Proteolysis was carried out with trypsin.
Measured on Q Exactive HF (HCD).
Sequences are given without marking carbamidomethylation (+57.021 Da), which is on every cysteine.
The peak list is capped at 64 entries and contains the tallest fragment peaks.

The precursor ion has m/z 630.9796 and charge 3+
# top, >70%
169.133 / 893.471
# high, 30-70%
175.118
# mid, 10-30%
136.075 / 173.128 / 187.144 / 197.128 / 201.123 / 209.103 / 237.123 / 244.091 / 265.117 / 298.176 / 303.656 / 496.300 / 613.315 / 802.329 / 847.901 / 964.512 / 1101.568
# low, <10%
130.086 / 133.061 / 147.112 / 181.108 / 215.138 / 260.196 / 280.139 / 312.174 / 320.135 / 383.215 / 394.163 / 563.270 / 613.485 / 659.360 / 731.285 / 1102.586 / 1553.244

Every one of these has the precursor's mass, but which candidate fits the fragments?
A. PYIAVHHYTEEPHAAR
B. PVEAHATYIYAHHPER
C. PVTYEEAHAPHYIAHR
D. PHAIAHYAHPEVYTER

C fits best.

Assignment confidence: confident
Fragment assignments: 136.075 imm(Y); 169.133 a2; 173.128 int(VT-28); 175.118 y1; 181.108 int(AH-28); 197.128 b2; 201.123 int(VT); 209.103 int(AH); 237.123 int(TY-28); 265.117 int(TY); 280.139 int(AHA); 298.176 b3; 312.174 y2; 383.215 y3; 496.300 y4; 659.360 y5; 847.901 y14^2; 893.471 y7; 964.512 y8; 1101.568 y9